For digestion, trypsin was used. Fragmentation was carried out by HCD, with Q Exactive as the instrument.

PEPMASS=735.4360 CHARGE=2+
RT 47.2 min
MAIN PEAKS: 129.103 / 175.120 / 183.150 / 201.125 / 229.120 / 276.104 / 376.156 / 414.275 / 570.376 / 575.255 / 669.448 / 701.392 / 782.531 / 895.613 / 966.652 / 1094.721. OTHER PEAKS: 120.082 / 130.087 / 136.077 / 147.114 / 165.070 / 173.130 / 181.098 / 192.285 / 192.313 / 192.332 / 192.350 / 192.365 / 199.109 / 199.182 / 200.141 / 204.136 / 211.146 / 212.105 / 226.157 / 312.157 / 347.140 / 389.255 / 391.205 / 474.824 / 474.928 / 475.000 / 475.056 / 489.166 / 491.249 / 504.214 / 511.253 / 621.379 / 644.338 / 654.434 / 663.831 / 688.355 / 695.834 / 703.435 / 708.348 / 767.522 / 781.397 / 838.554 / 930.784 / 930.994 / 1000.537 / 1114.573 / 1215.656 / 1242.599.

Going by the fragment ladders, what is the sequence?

The precursor at m/z 735.4360 with charge 2+ has a neutral mass of 1468.857 Da.

y series (read from the C-terminus; start 19.018, water plus a proton):
y1 147.114: +128.096 = K
y2 204.136: +57.022 = G
y4 414.275: +210.139 = a gap that may be L/I + P (this step gives no order)
y5 570.376: +156.101 = R
y6 669.448: +99.072 = V
y7 782.531: +113.083 = L/I
y8 895.613: +113.082 = L/I
y9 966.652: +71.039 = A
y10 1094.721: +128.069 = Q
Going from the last y ion to the whole peptide (MH+): 375.14 = a stretch of undetermined residues

b ions: N-terminus first, starting mass one proton (1.007):
b2 229.120: +228.113 = a gap that may be D + L/I, or E + V, or M + P (this step gives no order)
b3 376.156: +147.036 = M(+15.99)
b4 504.214: +128.058 = Q
b5 575.255: +71.041 = A

Putting the steps together: {228.113}M[Oxidation]QALLVR{210.139}GK. This is not a full sequence. I and L are not distinguished.

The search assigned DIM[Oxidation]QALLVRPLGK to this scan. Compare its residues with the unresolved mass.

The gap of 228.113 is DI, calculated 228.111.
The gap of 210.139 is PL, calculated 210.137.
Calculated mass 1468.844 Da; observed 1468.857 Da.

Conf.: 99%
Fragment annotation: [(147.114, "y1+"), (204.136, "y2+"), (414.275, "y4+"), (570.376, "y5+"), (669.448, "y6+"), (782.531, "y7+"), (895.613, "y8+"), (966.652, "y9+"), (1094.721, "y10+"), (621.379, "y11++"), (229.120, "b2+"), (376.156, "b3+"), (504.214, "b4+"), (575.255, "b5+"), (129.103, "y1-H2O+"), (130.087, "y1-NH3+"), (312.157, "b3-CH4SO+"), (511.253, "b5-CH4SO+"), (201.125, "a2+"), (703.435, "p-CH4SO++"), (183.150, "int PL-CO"), (211.146, "int PL"), (276.104, "int M[Oxidation]Q"), (347.140, "int M[Oxidation]QA")]